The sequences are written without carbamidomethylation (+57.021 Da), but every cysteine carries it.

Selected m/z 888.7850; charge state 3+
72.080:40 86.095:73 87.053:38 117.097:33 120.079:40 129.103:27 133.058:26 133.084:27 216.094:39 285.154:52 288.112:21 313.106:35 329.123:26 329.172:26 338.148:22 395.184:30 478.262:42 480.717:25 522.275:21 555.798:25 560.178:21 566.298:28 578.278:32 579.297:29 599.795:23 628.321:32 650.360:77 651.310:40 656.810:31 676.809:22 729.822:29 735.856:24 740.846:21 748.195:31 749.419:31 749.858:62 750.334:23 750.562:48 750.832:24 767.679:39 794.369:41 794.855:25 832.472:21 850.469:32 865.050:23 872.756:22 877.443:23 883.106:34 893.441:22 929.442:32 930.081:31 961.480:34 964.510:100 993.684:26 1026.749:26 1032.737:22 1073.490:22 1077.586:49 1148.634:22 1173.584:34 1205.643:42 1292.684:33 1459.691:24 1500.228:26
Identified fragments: y4 = 478.262; y6 +AT = 650.360; y7 +V = 749.419; y8 +T = 850.469; y9 +N = 964.510; y10 +L = 1077.586; y11 +A = 1148.634; y12 +G = 1205.643; y13 +S = 1292.684; b10 = 1073.490; b12(2+) +VE = 651.310; b14 +AS = 1459.691; b16(2+) +GA = 794.369; y1-H2O = 129.103; y8-H2O = 832.472; y11-NH3(2+) = 566.298; b15-H2O(2+) = 749.858; parent-NH3(3+) = 883.106; immonium V = 72.080; immonium L/I = 86.095; immonium F = 120.079
Best candidate: FEALAAHDAFVEASGALNTVATSLMK, probability 0.90
Calculated monoisotopic mass: 2663.3265 Da
Precursor mass error: +2.5 ppm
Explained intensity: 42%
Cleavages seen: 11 of 25
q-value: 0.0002
Protein match: fumarate hydratase (L484_007482, W9RTY2)
Location: 295-320
Precursor neutral mass: 2663.333 Da
Residues whose order the peaks leave open: F1-F10, V11-E12, A21-T22, S23-K26

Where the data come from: The sample comes from Morus alba. Conditions of this sample: material: suspension culture cells; extract: total protein, phenol extraction, tryptic digest. Cleaved with trypsin. Instrument: 6550 iFunnel Q-TOF LC/MS; fragmentation: CID.